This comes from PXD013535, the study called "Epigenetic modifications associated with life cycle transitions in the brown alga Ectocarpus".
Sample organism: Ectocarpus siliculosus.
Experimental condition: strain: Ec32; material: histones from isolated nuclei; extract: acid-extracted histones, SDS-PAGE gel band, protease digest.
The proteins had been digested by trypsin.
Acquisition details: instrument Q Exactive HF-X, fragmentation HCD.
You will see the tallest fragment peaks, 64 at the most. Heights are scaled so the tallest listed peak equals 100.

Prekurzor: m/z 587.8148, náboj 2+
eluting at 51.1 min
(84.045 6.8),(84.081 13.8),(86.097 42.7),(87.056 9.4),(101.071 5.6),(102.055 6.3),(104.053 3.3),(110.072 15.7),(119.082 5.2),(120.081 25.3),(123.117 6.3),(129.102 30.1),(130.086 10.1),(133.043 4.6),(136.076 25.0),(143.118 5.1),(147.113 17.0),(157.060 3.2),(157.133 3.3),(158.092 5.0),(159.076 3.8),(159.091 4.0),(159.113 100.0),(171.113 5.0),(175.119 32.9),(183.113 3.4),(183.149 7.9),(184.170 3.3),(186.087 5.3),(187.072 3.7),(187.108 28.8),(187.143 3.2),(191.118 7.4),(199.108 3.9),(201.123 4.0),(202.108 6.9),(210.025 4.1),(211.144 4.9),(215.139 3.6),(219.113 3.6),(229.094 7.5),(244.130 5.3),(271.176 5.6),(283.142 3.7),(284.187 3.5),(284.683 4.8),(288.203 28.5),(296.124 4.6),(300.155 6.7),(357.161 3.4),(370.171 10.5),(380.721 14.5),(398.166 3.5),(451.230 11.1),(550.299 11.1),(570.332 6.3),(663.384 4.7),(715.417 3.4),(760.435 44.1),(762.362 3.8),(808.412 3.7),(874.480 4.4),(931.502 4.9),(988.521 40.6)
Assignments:
imm E-H2O	84.045
imm L/I	86.097
imm N	87.056
imm E	102.055
imm F	120.081
y1-NH3+	158.092
a2+	159.113
y1+	175.119
PI-CO internal	183.149
b2+	187.108
PI internal	211.144
GGN internal	229.094
b3+	244.130
b4-H2O+	283.142
y6++	380.721
b5-NH3+	398.166
y3+	451.230
y4+	550.299
y5+	663.384
y6+	760.435
y7+	874.480
y8+	931.502
y9+	988.521
Sequence: SVGGNPIVFER (very strong)
Mods: none; Precursor error: +0.7 ppm; Share of listed intensity explained: 59%; Backbone bonds with an ion: 8 of 10; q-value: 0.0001; From protein: glutamate-1-semialdehyde 2,1-aminomutase (GSA, D7G5Q0); Position in protein: 87-97; Residues whose order the peaks leave open: S1-V2, F9-E10